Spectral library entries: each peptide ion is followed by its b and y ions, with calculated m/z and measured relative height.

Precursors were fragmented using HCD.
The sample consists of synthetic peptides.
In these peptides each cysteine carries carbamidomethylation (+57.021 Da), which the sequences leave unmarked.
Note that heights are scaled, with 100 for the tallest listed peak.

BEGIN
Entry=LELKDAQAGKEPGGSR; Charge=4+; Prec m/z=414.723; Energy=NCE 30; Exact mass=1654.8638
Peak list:
175.12 -- 12 "y1"
237.13 -- 32 "y5^2+"
243.13 -- 20 "b2"
244.13 -- 3 "y7^3+"
319.17 -- 6 "y3"
365.70 -- 5 "y7^2+"
376.19 -- 23 "y4"
394.21 -- 9 "y8^2+"
429.73 -- 14 "y9^2+"
434.22 -- 13 "y13^3+"
471.92 -- 19 "y14^3+"
473.25 -- 100 "y5"
493.75 -- 3 "y10^2+"
514.93 -- 8 "y15^3+"
529.27 -- 10 "y11^2+"
586.79 -- 40 "y12^2+"
602.29 -- 23 "y6"
650.83 -- 26 "y13^2+"
787.41 -- 9 "y8"
858.44 -- 4 "y9"
END

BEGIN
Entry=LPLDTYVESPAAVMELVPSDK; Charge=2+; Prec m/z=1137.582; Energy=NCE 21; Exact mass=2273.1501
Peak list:
439.26 -- 10 "b4"
446.22 -- 100 "y4"
545.29 -- 13 "y5"
703.37 -- 9 "b6"
787.42 -- 11 "y7"
802.43 -- 24 "b7"
918.46 -- 11 "y17^2+"
918.46 -- 11 "y8"
931.48 -- 29 "b8"
1018.51 -- 17 "b9"
1256.66 -- 31 "y12"
1257.64 -- 14 "b12"
1343.69 -- 19 "y13"
1472.73 -- 20 "y14"
1571.80 -- 12 "y15"
1828.94 -- 16 "b17"
END

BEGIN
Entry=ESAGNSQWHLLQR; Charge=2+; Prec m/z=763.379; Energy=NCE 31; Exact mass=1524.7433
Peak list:
175.12 -- 62 "y1"
217.08 -- 18 "b2"
303.18 -- 36 "y2"
416.26 -- 69 "y3"
529.35 -- 50 "y4"
619.82 -- 22 "y10^2+"
655.34 -- 21 "y11^2+"
666.40 -- 100 "y5"
698.86 -- 26 "y12^2+"
852.48 -- 97 "y6"
980.54 -- 43 "y7"
997.41 -- 22 "b9"
1067.57 -- 32 "y8"
1238.64 -- 35 "y10"
END

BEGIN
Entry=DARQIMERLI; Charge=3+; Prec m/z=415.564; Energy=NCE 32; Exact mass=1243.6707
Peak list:
132.10 -- 6 "y1"
187.07 -- 5 "b2"
236.12 -- 5 "b4^2+"
245.19 -- 11 "y2"
331.19 -- 2 "y5^2+"
343.17 -- 28 "b3"
401.29 -- 20 "y3"
471.23 -- 74 "b4"
500.75 -- 10 "b8^2+"
529.81 -- 15 "y8^2+"
530.33 -- 100 "y4"
565.33 -- 9 "y9^2+"
584.32 -- 40 "b5"
661.37 -- 79 "y5"
774.45 -- 5 "y6"
END

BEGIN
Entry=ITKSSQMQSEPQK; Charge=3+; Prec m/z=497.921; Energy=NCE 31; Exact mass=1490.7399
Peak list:
147.11 -- 32 "y1"
215.14 -- 17 "b2"
358.68 -- 6 "y6^2+"
372.22 -- 100 "y3"
388.70 -- 7 "b7^2+"
424.20 -- 7 "y7^2+"
588.30 -- 94 "y5"
639.31 -- 45 "y11^2+"
645.36 -- 32 "b6"
689.84 -- 87 "y12^2+"
716.36 -- 44 "y6"
776.40 -- 15 "b7"
847.40 -- 25 "y7"
1149.52 -- 21 "y10"
END

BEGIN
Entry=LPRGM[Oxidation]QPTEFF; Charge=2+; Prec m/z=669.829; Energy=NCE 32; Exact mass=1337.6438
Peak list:
166.09 -- 62 "y1"
211.14 -- 2 "b2"
286.15 -- 2 "b5^2+"
313.15 -- 82 "y2"
350.18 -- 13 "b6^2+"
367.25 -- 6 "b3"
398.71 -- 6 "b7^2+"
424.27 -- 2 "b4"
442.20 -- 3 "y3"
449.23 -- 19 "b8^2+"
513.76 -- 32 "b9^2+"
571.30 -- 15 "b5"
587.29 -- 9 "b10^2+"
613.29 -- 3 "y10^2+"
640.30 -- 16 "y5"
699.36 -- 94 "b6"
796.41 -- 2 "b7"
897.46 -- 24 "b8"
1026.50 -- 100 "b9"
1173.57 -- 9 "b10"
1225.57 -- 3 "y10"
END

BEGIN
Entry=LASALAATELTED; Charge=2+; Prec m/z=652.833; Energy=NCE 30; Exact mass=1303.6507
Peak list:
134.04 -- 88 "y1"
185.13 -- 100 "b2"
263.09 -- 78 "y2"
272.16 -- 56 "b3"
343.20 -- 58 "b4"
364.14 -- 98 "y3"
456.28 -- 45 "b5"
477.22 -- 26 "y4"
527.32 -- 38 "b6"
828.45 -- 58 "b9"
END

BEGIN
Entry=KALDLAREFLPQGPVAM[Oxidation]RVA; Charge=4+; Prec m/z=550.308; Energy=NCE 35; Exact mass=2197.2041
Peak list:
189.12 -- 1 "y2"
200.14 -- 2 "b2"
246.63 -- 1 "y4^2+"
282.15 -- 3 "y5^2+"
313.22 -- 2 "b3"
331.69 -- 1 "y6^2+"
345.22 -- 4 "y3"
380.21 -- 38 "y7^2+"
384.74 -- 1 "b7^2+"
386.56 -- 1 "b10^3+"
408.72 -- 9 "y8^2+"
418.91 -- 1 "b11^3+"
449.26 -- 10 "b8^2+"
461.60 -- 1 "b12^3+"
472.75 -- 1 "y9^2+"
480.61 -- 6 "b13^3+"
492.26 -- 12 "y4"
521.28 -- 3 "y10^2+"
522.80 -- 36 "b9^2+"
541.33 -- 2 "b5"
563.30 -- 51 "y5"
579.34 -- 100 "b10^2+"
627.86 -- 13 "b11^2+"
662.37 -- 17 "y6"
691.89 -- 7 "b12^2+"
720.40 -- 17 "b13^2+"
759.42 -- 13 "y7"
768.93 -- 1 "b14^2+"
816.44 -- 15 "y8"
818.46 -- 3 "b15^2+"
897.52 -- 2 "b8"
927.50 -- 1 "b17^2+"
944.50 -- 1 "y9"
1044.58 -- 3 "b9"
1157.67 -- 8 "b10"
END